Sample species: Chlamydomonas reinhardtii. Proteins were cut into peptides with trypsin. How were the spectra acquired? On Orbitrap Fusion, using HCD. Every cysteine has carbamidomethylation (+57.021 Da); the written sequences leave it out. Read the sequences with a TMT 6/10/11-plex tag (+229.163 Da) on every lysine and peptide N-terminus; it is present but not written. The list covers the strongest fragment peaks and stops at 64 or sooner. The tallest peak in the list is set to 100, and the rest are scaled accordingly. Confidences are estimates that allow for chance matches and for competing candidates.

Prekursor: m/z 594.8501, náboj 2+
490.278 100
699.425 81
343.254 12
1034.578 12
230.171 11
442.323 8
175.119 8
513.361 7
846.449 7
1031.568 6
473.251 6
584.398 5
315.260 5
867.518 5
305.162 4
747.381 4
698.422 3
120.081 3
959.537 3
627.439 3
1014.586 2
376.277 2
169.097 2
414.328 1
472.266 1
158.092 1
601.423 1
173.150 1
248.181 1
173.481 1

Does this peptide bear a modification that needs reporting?
Nope.

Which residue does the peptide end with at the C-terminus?
Arginine (R)

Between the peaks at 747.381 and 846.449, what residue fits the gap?
The difference is 99.068, which corresponds to valine (V), residue mass 99.068.

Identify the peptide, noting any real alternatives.
LVAADPAFR
Probability correct: 99%
Runners-up: none

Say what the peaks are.
m/z 120.081: immonium F
m/z 158.092: y1-NH3
m/z 169.097: internal PA
m/z 175.119: y1
m/z 230.171: cleaved tag
m/z 305.162: y2-NH3
m/z 315.260: a1
m/z 343.254: b1
m/z 414.328: a2
m/z 442.323: b2
m/z 472.266: y4-H2O
m/z 473.251: y4-NH3
m/z 490.278: y4
m/z 513.361: b3
m/z 584.398: b4
m/z 699.425: b5
m/z 747.381: y7
m/z 846.449: y8
m/z 867.518: b7
m/z 1014.586: b8

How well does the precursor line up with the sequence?
The computed m/z is 594.8506; the error is therefore -0.8 ppm.

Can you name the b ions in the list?
b1, b2, b3, b4, b5, b7 and b8.

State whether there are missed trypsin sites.
No, none.